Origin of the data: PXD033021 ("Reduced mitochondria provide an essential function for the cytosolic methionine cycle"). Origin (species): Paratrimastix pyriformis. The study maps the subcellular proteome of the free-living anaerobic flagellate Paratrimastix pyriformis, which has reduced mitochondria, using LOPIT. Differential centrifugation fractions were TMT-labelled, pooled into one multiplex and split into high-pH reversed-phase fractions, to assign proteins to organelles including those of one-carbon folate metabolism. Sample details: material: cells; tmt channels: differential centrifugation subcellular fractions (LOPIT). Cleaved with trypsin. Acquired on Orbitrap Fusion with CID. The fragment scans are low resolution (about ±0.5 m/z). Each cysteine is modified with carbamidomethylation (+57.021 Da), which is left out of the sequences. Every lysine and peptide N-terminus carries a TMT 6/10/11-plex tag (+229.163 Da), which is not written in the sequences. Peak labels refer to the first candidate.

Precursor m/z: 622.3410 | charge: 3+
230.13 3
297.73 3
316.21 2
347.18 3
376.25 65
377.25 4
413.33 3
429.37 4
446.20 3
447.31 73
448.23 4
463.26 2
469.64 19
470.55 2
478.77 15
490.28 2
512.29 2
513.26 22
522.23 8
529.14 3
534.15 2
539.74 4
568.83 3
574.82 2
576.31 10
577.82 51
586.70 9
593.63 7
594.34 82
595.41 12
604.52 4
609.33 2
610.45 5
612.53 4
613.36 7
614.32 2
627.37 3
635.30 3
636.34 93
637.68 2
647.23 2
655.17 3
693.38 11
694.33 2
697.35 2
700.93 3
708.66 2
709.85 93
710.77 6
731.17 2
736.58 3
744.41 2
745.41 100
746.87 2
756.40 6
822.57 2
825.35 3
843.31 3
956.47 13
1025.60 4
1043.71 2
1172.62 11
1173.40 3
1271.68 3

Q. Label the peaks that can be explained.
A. y1 at 376.25, y2 at 447.31, y3 at 594.34, y3^2+ at 297.73, y4 at 693.38, y4^2+ at 347.18, b3 at 655.17, b4 at 756.40, b5 at 843.31, b6 at 956.47, b6^2+ at 478.77, b7^2+ at 522.23, b8 at 1172.62, b8^2+ at 586.70, b9 at 1271.68, b9^2+ at 636.34, b10^2+ at 709.85, b11^2+ at 745.41, y2-18 at 429.37, y3-18 at 576.31, y6-18^2+ at 446.20, b2-18 at 490.28, b5-18 at 825.35, b6-18^2+ at 469.64, b7-18^2+ at 513.26, b8-18^2+ at 577.82, b10-18^2+ at 700.93, y1 isotope at 377.25, y2 isotope at 448.23, y3 isotope at 595.41, y4 isotope at 694.33

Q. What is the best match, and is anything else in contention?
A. YDFTSLSEVFAK [99%]

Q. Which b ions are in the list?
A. b3, b4, b5, b6, b7, b8, b9, b10 and b11.